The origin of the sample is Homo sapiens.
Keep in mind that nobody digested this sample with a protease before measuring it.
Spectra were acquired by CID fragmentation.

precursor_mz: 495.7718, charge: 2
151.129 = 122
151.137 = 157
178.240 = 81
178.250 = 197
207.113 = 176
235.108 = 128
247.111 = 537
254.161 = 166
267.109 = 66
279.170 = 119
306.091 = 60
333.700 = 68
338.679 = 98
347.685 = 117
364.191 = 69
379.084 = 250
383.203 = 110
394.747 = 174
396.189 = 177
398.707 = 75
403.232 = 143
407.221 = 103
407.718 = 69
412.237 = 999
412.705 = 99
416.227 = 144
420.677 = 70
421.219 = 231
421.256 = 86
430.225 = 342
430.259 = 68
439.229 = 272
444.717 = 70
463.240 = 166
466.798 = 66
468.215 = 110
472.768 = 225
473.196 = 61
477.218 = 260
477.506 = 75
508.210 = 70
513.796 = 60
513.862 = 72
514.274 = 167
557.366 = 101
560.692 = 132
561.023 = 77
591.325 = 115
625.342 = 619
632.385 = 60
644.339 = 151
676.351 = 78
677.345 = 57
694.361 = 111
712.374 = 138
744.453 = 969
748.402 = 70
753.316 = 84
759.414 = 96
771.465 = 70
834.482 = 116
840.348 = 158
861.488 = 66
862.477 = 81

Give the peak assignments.
y2 = 279.170, b2 = 254.161, b3 = 383.203, b5 = 625.342, b6 = 712.374, b7++ = 430.225, b6-H2O = 694.361, b6-H2O++ = 347.685, b7-H2O++ = 421.219

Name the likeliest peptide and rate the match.
RPENKSFL, 0.95